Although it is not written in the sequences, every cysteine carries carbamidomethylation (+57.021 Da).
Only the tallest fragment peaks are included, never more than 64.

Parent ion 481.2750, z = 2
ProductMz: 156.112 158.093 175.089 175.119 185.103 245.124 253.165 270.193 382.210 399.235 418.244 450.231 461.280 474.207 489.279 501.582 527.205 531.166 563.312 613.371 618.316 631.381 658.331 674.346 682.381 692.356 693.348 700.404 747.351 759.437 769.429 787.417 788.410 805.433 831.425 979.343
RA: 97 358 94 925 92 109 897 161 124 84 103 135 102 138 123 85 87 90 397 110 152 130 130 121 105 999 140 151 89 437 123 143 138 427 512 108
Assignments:
ion	m/z
y1	175.12
y4	450.23
y5	563.31
y6	692.36
b2	270.19
b3	399.24
b5	613.37
b6	700.40
b7	787.42
y1-NH3	158.09
y2-NH3	245.12
y6-H2O	674.35
y7-NH3	831.43
b2-NH3	253.17
b3-NH3	382.21
b6-H2O	682.38
b7-H2O	769.43
a7	759.44
Top candidate: IRELTSSR (high, 99%)
Calculated monoisotopic mass: 960.5352 Da
Share of listed intensity explained: 72%
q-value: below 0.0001
Protein match: DNA replication licensing factor MCM6 (MCM6, Q14566)
Residues: 123-130

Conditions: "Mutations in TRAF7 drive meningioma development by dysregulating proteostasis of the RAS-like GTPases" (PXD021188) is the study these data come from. The origin of the sample is Homo sapiens. Conditions of this sample: material: primary meningeal cells; extract: tryptic digest, total proteome. Enzyme: trypsin. Note that the instrument was Q Exactive HF.